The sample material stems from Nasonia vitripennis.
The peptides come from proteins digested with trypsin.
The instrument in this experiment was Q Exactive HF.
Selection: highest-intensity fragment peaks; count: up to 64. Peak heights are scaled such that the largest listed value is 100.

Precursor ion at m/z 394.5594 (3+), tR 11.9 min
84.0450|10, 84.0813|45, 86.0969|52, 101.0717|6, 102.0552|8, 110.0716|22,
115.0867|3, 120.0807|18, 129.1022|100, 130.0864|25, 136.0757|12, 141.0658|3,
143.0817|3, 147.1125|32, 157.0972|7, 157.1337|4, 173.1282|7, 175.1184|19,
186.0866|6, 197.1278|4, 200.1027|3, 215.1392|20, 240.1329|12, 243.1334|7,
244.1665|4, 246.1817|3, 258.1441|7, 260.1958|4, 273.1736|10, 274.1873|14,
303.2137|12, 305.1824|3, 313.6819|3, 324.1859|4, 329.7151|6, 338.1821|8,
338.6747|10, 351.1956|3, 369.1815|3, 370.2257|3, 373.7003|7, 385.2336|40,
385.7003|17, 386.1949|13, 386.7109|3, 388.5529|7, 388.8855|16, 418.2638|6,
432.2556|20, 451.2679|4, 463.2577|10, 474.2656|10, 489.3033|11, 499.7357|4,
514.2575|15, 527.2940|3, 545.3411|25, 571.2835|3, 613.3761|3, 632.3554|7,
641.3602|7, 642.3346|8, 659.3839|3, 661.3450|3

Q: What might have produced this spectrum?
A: QKGELHAIGTK
Est. probability: 0.99

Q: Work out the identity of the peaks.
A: y1 at 147.1125, y3 at 305.1824, y4 at 418.2638, y5 at 489.3033, y6^2 at 313.6819, y7^2 at 370.2257, y9^2 at 463.2577, y1-H2O at 129.1022, y1-NH3 at 130.0864, b2-NH3 at 240.1329, b2-H2O^2 at 120.0807, b6-H2O^2 at 338.1821, b6-NH3^2 at 338.6747, b7-H2O^2 at 373.7003, a1 at 101.0717, p-H2O^3 at 388.5529, p-NH3^3 at 388.8855, imm. E-H2O at 84.0450, imm. K-NH3 at 84.0813, imm. L/I at 86.0969, imm. E at 102.0552, imm. H at 110.0716

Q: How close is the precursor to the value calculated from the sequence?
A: The computed m/z is 394.5594; the error is therefore 0.0 ppm.